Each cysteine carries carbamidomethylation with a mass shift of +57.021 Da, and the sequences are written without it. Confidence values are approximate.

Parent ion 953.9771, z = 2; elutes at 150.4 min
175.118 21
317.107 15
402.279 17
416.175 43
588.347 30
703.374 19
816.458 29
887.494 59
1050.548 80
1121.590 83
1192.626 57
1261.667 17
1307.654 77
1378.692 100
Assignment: VSNDLADAAYALDADKVR, 99%
PTMs: none; Precursor mass error: -1.9 ppm; Share of listed intensity explained: 97%; Cleavages seen: 12 of 17; From protein: Lipoprotein (PP_5333, Q88C50); Position in protein: 165-182; Species: Pseudomonas putida; Measured neutral mass: 1905.940 Da; Residues whose order the peaks leave open: V1-D4, A14-D15, K16-V17
Fragment assignments:
175.118 21 y1
317.107 15 SND internal
402.279 17 y3
416.175 43 b4
588.347 30 y5
703.374 19 y6
816.458 29 y7
887.494 59 y8
1050.548 80 y9
1121.590 83 y10
1192.626 57 y11
1261.667 17 ?
1307.654 77 y12
1378.692 100 y13

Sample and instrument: Sample from Pseudomonas putida KT2440. Conditions of this sample: strain: PaW85 (KT2440 isogenic); material: whole cells; genotype: rluA deletion; medium: M9 glucose + casamino acids; time: mid-log phase. The peptides result from digestion with trypsin. The peptides were measured on LTQ Orbitrap XL.